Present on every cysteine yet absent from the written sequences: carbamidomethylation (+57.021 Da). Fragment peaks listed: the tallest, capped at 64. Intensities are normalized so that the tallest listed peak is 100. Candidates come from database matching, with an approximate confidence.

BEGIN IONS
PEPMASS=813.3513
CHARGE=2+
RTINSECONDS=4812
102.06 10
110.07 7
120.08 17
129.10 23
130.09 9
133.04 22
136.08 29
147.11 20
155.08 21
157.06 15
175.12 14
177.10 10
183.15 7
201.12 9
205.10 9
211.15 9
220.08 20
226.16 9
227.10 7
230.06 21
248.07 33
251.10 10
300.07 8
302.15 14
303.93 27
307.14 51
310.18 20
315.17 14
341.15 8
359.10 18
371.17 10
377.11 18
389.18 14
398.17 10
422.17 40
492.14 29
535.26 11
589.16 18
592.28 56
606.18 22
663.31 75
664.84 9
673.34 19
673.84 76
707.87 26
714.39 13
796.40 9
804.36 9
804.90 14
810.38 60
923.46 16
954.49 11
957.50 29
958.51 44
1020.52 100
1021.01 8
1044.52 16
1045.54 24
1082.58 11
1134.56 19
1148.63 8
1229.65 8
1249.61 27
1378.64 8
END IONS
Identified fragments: 147.11 y(1) +K, 307.14 y(2) +C, 422.17 y(3) +D, 535.26 y(4) +I, 592.28 y(5) +G, 663.31 y(6) +A, 810.38 y(7) +F, 923.46 y(8) +L, 1020.52 y(9) +P, 1134.56 y(10) +N, 1378.64 y(12) +ED, 248.07 b(2) +CS, 377.11 b(3) +E, 492.14 b(4) +D, 606.18 b(5) +N, 129.10 y(1)-18, 130.09 y(1)-17, 230.06 b(2)-18, 359.10 b(3)-18, 589.16 b(5)-17, 133.04 a(1), 220.08 a(2), 183.15 internal PL-28, 211.15 internal PL, 102.06 Imm-E, 120.08 Imm-F
Proposed peptide: CSEDNPLFAGIDCK 99%
Modifications: only the fixed ones
Formula: C67H104N18O25S2
Explained intensity: 54%
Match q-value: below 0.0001
Protein: Sarcoplasmic/endoplasmic reticulum calcium ATPase 3 (Atp2a3, Q64518)
Position in protein: 876-889
Precursor neutral mass: 1624.688 Da
Residues whose order the peaks leave open: C1-S2

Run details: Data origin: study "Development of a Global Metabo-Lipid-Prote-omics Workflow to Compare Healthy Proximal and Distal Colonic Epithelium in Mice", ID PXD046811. Derived from Mus musculus. Conditions of this sample: genotype: wild type; health: healthy. Protein digestion was performed with trypsin. Instrument and fragmentation method: Q Exactive HF-X, HCD.